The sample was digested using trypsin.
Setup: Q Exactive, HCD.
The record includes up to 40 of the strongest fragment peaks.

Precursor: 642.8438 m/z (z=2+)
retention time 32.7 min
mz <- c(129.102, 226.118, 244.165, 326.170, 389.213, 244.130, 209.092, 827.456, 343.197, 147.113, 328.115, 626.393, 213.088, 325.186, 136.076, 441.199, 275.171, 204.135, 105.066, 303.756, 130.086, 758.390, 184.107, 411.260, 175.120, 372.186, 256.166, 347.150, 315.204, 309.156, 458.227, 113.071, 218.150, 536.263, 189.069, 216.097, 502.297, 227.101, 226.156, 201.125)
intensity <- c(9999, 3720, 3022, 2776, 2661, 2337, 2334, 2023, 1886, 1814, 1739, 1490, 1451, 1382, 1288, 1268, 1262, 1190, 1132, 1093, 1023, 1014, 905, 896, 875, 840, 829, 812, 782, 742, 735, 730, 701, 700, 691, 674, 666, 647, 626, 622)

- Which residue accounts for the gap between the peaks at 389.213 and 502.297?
  Subtraction gives 113.084, which matches the residue mass of leucine or isoleucine (L/I) (113.084).

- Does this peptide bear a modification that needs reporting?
  None.

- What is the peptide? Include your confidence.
  1. DKVDPDLINAGK (prob. 0.99)

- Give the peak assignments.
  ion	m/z
y1-H2O	129.102
y1-NH3	130.086
y1	147.113
y2	204.135
internal DP	213.088
b2-H2O	226.118
b2-NH3	227.101
b2	244.130
y3	275.171
a3	315.204
b3-H2O	325.186
b3-NH3	326.170
internal DPD	328.115
b3	343.197
y4-NH3	372.186
y4	389.213
b4-NH3	441.199
b4	458.227
y5	502.297
y8	827.456